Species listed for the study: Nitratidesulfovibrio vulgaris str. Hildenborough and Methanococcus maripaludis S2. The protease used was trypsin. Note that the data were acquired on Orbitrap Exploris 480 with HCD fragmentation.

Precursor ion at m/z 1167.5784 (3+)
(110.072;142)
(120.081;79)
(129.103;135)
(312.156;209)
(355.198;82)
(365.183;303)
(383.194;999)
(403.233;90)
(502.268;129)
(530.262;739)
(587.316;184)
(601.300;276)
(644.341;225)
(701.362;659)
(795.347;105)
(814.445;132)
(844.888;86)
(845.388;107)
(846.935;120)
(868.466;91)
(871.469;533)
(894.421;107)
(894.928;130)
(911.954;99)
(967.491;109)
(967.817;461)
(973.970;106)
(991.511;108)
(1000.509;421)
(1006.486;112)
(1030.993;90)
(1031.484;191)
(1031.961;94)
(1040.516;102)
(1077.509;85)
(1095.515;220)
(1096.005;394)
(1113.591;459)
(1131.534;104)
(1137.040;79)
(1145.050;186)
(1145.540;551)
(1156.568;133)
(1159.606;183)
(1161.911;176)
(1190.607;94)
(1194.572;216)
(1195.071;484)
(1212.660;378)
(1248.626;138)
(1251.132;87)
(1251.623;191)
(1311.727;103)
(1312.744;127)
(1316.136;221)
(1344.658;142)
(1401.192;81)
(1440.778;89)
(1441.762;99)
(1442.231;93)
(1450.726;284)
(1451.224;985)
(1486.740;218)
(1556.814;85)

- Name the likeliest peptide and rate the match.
  [-17.0265]-QVTAFAPGNHAINFIDEHDEVVIEGIGGPSGQAK
Assignment confidence: 0.99

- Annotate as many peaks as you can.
  110.07 is immonium H | 120.08 is immonium F | 129.10 is y1-H2O | 312.16 is b3 | 355.20 is a4 | 365.18 is b4-H2O | 383.19 is b4 | 403.23 is y4 | 502.27 is a5 | 530.26 is b5 | 587.32 is y6 | 601.30 is b6 | 644.34 is y7 | 701.36 is y8 | 814.45 is y9 | 846.94 is y17 2+ | 871.47 is y10 | 1000.51 is y11 | 1006.49 is b10 | 1030.99 is b19 2+ | 1077.51 is b11 | 1095.52 is b20 2+ | 1113.59 is y12 | 1145.05 is b21 2+ | 1161.91 is precursor-NH3 3+ | 1190.61 is b12 | 1194.57 is b22 2+ | 1195.07 is b22 2+ iso1 | 1212.66 is y13 | 1251.13 is b23 2+ | 1251.62 is b23 2+ iso1 | 1311.73 is y14 | 1440.78 is y15 | 1450.73 is y28 2+

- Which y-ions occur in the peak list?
  y4, y6, y7, y8, y9, y10, y11, y12, y13, y14, y15, y17 and y28.

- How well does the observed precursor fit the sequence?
  The m/z calculates to 1167.5742, so the error is +3.6 ppm.

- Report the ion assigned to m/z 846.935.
  That's y17 2+ at m/z 846.935, in other words the last 17 residues (HDEVVIEGIGGPSGQAK), charge 2+.

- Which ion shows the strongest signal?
  At m/z 383.194 the ion is b4, which denotes the first 4 residues (QVTA), charge 1+.